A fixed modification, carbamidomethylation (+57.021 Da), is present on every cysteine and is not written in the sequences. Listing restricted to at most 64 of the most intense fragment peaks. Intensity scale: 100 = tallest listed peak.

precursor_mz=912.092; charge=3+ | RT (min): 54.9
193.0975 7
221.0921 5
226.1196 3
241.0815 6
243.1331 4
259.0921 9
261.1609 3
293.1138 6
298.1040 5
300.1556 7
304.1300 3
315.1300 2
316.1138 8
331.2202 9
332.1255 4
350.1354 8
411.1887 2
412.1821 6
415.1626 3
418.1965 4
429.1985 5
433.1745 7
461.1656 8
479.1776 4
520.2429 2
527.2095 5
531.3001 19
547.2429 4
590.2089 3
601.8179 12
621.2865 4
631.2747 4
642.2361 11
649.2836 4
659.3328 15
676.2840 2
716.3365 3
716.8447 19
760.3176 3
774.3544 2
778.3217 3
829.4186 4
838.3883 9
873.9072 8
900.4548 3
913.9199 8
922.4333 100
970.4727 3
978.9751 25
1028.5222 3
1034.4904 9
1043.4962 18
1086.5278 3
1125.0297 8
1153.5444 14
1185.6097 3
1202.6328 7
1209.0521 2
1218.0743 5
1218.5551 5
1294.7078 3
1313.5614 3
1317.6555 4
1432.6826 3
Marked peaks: 331.2202 is y_2, 531.3001 is y_4, 1202.6328 is y_10, 601.8179 is y_10^2, 1317.6555 is y_11, 659.3328 is y_11^2, 1432.6826 is y_12, 716.8447 is y_12^2, 774.3544 is y_13^2, 838.3883 is y_15^2, 873.9072 is y_16^2, 922.4333 is y_17^2, 978.9751 is y_18^2, 1043.4962 is y_19^2, 1125.0297 is y_20^2, 1153.5444 is y_21^2, 300.1556 is b_3, 429.1985 is b_4, 649.2836 is b_6, 778.3217 is b_7, 716.3365 is y_6-NH3, 829.4186 is y_7-NH3, 900.4548 is y_8-NH3, 1086.5278 is y_9-NH3, 1185.6097 is y_10-NH3, 913.9199 is y_17-NH3^2, 1034.4904 is y_19-H2O^2, 1209.0521 is y_22-H2O^2, 411.1887 is b_4-H2O, 631.2747 is b_6-H2O, 760.3176 is b_7-H2O, 621.2865 is a_6, 193.0975 is internal GY-CO, 221.0921 is internal GY, 226.1196 is internal PAG, 241.0815 is internal EE-H2O, 243.1331 is internal IE, 259.0921 is internal EE, 293.1138 is internal YE, 298.1040 is internal EEG-H2O, 315.1300 is internal AGAD, 316.1138 is internal EEG, 332.1255 is internal EGY-H2O, 350.1354 is internal EGY, 412.1821 is internal PAGAD, 479.1776 is internal EEGY, 527.2095 is internal PAGADD
Likeliest peptide: GIEEGYELPAGADDDVWALSDAERR
Reliability: very strong
Modifications: none; Chemical formula: C117H176N32O44; Theoretical neutral mass: 2733.2518 Da; Matched intensity: 85%; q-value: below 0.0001; Observed mass: 2733.254 Da; Order not fixed by the main ion series: G1-E3, G11-A12, V16-D21, A22-E23

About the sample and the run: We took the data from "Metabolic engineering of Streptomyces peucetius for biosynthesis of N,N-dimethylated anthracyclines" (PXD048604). Sample species: Streptomyces peucetius subsp. caesius. Protein cleavage by trypsin. MS2 spectra: HCD, acquired on Q Exactive HF.